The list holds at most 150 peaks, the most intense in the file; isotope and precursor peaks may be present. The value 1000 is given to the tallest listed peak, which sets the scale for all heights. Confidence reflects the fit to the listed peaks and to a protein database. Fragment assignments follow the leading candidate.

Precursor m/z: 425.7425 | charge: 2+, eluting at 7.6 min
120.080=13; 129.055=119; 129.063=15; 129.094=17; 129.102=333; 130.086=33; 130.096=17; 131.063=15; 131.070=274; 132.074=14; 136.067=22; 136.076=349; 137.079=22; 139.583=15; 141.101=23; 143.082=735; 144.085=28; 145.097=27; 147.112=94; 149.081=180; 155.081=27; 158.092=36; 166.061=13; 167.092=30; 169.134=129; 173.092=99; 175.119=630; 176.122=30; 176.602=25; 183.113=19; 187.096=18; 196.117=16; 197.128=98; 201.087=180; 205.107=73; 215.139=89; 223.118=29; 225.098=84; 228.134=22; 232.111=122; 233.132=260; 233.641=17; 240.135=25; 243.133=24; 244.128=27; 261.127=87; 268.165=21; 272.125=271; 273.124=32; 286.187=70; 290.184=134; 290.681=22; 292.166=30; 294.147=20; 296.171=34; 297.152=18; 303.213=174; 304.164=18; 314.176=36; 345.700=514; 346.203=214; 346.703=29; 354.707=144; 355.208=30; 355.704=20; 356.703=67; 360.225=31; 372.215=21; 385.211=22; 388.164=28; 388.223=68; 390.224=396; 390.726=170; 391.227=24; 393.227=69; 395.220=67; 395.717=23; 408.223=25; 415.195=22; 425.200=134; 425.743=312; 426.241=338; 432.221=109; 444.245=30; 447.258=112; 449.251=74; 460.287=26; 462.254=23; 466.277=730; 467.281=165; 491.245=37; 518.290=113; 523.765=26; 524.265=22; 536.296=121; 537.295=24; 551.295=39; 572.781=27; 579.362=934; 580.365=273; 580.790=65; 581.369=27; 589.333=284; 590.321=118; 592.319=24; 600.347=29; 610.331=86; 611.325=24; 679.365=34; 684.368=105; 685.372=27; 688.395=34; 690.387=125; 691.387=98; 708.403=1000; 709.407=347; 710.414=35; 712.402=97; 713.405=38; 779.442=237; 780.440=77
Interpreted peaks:
ion	m/z
y1	175.119
y2	303.213
y3	466.277
y4	579.362
y4++	290.184
y5	708.403
y5++	354.707
y6	779.442
y6++	390.224
b2	143.082
b3	272.125
b4	385.211
y1-NH3	158.092
y2-NH3	286.187
y3-NH3	449.251
y5-H2O	690.387
y5-H2O++	345.700
a3	244.128
prec++	425.743
int(AE-CO)	173.092
int(AE)	201.087
int(EL-CO)	215.139
int(EL)	243.133
int(YK)	292.166
immonium Y	136.076
immonium Y isotope	137.079
b2 isotope	144.085
y1 isotope	176.122
y5-H2O++ isotope	346.203
y5-H2O++ 2nd isotope	346.703
y5++ isotope	355.208
y6++ isotope	390.726
y6++ 2nd isotope	391.227
prec++ isotope	426.241
y3 isotope	467.281
y4 isotope	580.365
y4 2nd isotope	581.369
y5-H2O isotope	691.387
y5 isotope	709.407
y5 2nd isotope	710.414
y6 isotope	780.440
Proposed peptide: AAELYKR, 99%
Elemental formula: C38H63N11O11
Calculated monoisotopic mass: 849.4709 Da
Mass error: -0.5 ppm
Intensity explained: 66%
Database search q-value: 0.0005
Protein match: Nephrocystin-3 (Nphp3, Q7TNH6)
Position in protein: 1275-1281
Species: Mus musculus
Precursor neutral mass: 849.470 Da
Stretches of unproven order: none

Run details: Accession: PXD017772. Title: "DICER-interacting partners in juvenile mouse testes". Species sampled: Mus musculus. The study asks which proteins interact with the endonuclease DICER in male germ cells, as part of work on DICER's role in processing pericentric major satellite repeat transcripts during spermatogenesis. DICER was immunoprecipitated from juvenile mouse testis lysate in two replicates and compared with a rabbit IgG control immunoprecipitation. The sample: material: testis lysate; time: 17-18 days postpartum; treatment: anti-DICER immunoprecipitation; extract: immunoprecipitate, on-bead trypsin digest. The peptides come from proteins digested with trypsin. Acquired on Q Exactive HF-X with HCD.